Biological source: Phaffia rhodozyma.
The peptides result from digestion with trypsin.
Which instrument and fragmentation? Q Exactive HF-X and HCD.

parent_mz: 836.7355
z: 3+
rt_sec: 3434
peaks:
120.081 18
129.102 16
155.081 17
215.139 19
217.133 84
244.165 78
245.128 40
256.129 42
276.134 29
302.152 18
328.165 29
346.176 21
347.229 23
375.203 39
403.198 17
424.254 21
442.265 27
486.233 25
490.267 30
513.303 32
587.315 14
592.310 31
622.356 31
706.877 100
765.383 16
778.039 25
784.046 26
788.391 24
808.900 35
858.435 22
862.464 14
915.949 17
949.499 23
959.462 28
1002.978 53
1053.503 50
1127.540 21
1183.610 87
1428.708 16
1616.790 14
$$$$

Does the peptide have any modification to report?
No reportable modification.

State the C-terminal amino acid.
K, that is, lysine.

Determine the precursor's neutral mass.
That works out to 2507.185 Da: (m/z − 1.00728) × 3.

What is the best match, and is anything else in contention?
TGPFTSSDVSTSSAPHSSYVAPTPK
Certainty: confident, 99%

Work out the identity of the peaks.
120.081 → Imm-F
129.102 → y1-H2O
155.081 → GP internal
217.133 → PF-CO internal
244.165 → y2
245.128 → PF internal
256.129 → b3
302.152 → GPF internal
328.165 → PFT-H2O internal
346.176 → PFT internal
375.203 → a4
403.198 → b4
424.254 → y4-H2O
442.265 → y4
486.233 → b5-H2O
513.303 → y5
592.310 → y11^2
765.383 → y15^2
784.046 → y23^3
808.900 → y16^2
858.435 → y17^2
862.464 → y8
915.949 → y18^2
949.499 → y9
959.462 → y19^2
1002.978 → y20^2
1053.503 → y21^2
1183.610 → y11
1428.708 → y14
1616.790 → y16